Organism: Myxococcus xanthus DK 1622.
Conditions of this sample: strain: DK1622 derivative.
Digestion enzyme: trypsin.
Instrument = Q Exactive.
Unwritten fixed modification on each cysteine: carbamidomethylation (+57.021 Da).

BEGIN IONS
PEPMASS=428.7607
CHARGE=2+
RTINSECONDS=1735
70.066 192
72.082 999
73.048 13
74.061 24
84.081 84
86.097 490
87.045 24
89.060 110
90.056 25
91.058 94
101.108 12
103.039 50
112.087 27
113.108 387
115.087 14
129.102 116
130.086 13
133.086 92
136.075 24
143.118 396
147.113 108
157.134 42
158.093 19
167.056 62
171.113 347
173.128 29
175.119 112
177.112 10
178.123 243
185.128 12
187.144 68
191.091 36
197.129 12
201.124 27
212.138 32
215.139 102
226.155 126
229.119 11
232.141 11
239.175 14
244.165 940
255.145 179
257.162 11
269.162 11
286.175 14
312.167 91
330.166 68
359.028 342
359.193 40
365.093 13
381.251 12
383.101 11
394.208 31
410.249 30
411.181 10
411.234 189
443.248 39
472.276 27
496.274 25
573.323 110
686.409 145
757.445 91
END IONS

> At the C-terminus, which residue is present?
Residue: lysine (K).

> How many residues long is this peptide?
Peptide length = 8 residues.

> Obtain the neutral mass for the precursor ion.
It comes to 855.507 Da, via (m/z − 1.00728) × 2.

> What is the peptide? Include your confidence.
VALTLDPK
Chance of being right: 99%
Could also be: none found

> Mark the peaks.
147.113: y1, 244.165: y2, 359.193: y3, 472.276: y4, 573.323: y5, 686.409: y6, 757.445: y7, 171.113: b2, 129.102: y1-H2O, 130.086: y1-NH3, 226.155: y2-H2O, 143.118: a2, 157.134: int. AL-CO, 185.128: int. AL, 187.144: int. LT-CO, 197.129: int. LT-H2O, 201.124: int. LD-CO, 215.139: int. LT, 229.119: int. LD, 286.175: int. ALT, 330.166: int. TLD, 443.248: int. LTLD, 70.066: imm. P, 72.082: imm. V, 74.061: imm. T, 84.081: imm. K-NH3, 86.097: imm. L/I, 101.108: imm. K